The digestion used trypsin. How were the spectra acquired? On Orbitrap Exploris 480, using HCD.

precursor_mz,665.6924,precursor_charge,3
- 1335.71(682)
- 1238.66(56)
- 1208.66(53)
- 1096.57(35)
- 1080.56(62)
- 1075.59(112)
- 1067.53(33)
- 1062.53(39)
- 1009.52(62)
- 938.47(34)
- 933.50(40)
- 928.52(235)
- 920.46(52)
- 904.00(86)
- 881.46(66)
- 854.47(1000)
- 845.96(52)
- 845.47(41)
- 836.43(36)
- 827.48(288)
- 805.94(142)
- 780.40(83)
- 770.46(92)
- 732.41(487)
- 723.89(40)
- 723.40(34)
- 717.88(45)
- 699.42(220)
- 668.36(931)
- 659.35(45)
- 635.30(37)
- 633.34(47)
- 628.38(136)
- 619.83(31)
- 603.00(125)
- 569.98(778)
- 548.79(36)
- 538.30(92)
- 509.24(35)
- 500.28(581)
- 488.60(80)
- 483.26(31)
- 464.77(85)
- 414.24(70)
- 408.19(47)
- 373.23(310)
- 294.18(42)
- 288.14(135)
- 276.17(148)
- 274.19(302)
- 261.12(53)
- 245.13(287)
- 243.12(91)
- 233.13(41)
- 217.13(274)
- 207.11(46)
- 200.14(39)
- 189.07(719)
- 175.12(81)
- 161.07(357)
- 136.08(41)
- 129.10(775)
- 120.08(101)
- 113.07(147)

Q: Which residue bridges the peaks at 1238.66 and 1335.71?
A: The separation is 97.05, consistent with proline (P) at residue mass 97.05.

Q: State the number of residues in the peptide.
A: The peptide has 18 residues.

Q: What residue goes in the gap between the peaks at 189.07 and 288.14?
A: Between the peaks lies a gap of 99.07, matching valine (V), for which the residue mass is 99.07.

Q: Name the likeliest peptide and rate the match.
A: {"GMVPFKPYFTGAAKPEVR": 0.99}

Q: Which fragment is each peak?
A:
- y1, 175.12
- y2, 274.19
- y4, 500.28
- y5, 628.38
- y6, 699.42
- y7, 770.46
- y8, 827.48
- y8^2+, 414.24
- y9, 928.52
- y9^2+, 464.77
- y10, 1075.59
- y10^2+, 538.30
- y11, 1238.66
- y11^2+, 619.83
- y12, 1335.71
- y12^2+, 668.36
- y13^2+, 732.41
- y14^2+, 805.94
- y15^2+, 854.47
- y15^3+, 569.98
- y16^2+, 904.00
- y16^3+, 603.00
- b2, 189.07
- b3, 288.14
- b9, 1067.53
- y4-17, 483.26
- y12-18^2+, 659.35
- y13-18^2+, 723.40
- y13-17^2+, 723.89
- y15-18^2+, 845.47
- y15-17^2+, 845.96
- a2, 161.07
- int(AK), 200.14
- int(PF-28), 217.13
- int(PY-28), 233.13
- int(PF), 245.13
- int(PY), 261.12
- int(FK), 276.17
- int(PFK), 373.23
- int(PYF), 408.19
- int(PYFT), 509.24
- int(PFKPY), 633.34
- int(PFKPYF), 780.40
- Imm-F, 120.08
- Imm-Y, 136.08